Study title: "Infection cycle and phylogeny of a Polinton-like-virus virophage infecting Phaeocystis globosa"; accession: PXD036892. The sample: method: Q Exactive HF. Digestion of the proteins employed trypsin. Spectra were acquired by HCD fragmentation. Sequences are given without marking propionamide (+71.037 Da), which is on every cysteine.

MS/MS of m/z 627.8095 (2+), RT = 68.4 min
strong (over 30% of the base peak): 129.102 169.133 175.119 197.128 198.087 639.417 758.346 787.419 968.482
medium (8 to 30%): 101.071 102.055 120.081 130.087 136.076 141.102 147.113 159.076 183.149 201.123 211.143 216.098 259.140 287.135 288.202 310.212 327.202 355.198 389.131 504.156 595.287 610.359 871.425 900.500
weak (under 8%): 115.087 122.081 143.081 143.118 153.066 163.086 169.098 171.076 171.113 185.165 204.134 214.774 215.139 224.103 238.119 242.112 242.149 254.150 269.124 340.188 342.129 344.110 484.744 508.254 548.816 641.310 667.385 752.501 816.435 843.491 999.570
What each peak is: imm(E) at 102.06 | imm(F) at 120.08 | imm(Y) at 136.08 | y1 at 175.12 | b3-H2O at 198.09 | b3 at 216.10 | a4 at 259.14 | b4-H2O at 269.12 | b4 at 287.14 | y8 2+ at 484.74 | y4 at 508.25 | y5 at 595.29 | y6 at 758.35 | y7 at 871.43 | y8 at 968.48
Hits:
#1 GSAAPLYSFGER (secure)
Mods: none; Elemental formula: C56H83N15O18; Backbone bonds with an ion: 7 of 11; From protein: Acetyl-CoA carboxylase (PANT1444_LOCUS14219, A0A7S0EWT1); Location: 29-40; Measured neutral mass: 1253.604 Da; Stretches of unproven order: G1-A3, F9-E11